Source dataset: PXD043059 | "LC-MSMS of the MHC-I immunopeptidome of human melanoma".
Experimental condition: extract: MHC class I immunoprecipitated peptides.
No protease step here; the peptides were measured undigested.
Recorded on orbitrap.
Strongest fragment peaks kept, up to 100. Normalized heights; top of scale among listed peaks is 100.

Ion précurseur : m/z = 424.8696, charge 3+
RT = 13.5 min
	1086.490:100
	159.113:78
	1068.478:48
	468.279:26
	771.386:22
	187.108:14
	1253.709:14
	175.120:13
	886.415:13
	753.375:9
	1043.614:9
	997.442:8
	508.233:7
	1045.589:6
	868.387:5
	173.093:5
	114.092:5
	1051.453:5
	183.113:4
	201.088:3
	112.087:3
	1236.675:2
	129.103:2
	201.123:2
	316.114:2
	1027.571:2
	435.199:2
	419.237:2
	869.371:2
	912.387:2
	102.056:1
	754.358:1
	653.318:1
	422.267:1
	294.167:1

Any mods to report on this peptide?
Nope.

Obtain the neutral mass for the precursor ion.
1271.587 Da, i.e. (m/z − 1.00728) × 3.

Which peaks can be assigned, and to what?
175.120 y1 +R; 468.279 y3 +HR; 771.386 y6 +TSD; 886.415 y7 +D; 508.233 y8^2 +E; 1086.490 y9 +A; 187.108 b2 +SV; 653.318 y5-NH3; 753.375 y6-H2O; 754.358 y6-NH3; 435.199 y7-NH3^2; 997.442 y8-H2O; 1068.478 y9-H2O; 159.113 a2; 173.093 internal AE-CO; 201.088 internal AE; 294.167 internal HR; 316.114 internal AED; 102.056 immonium E; 112.087 immonium R-NH3

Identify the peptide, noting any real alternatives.
#1 SVAEDTSDHRR [near certain, 99%]

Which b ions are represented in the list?
b2.

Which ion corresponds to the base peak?
The ion observed at m/z 1086.490 is y9. It represents the last 9 residues (AEDTSDHRR), charge 1+.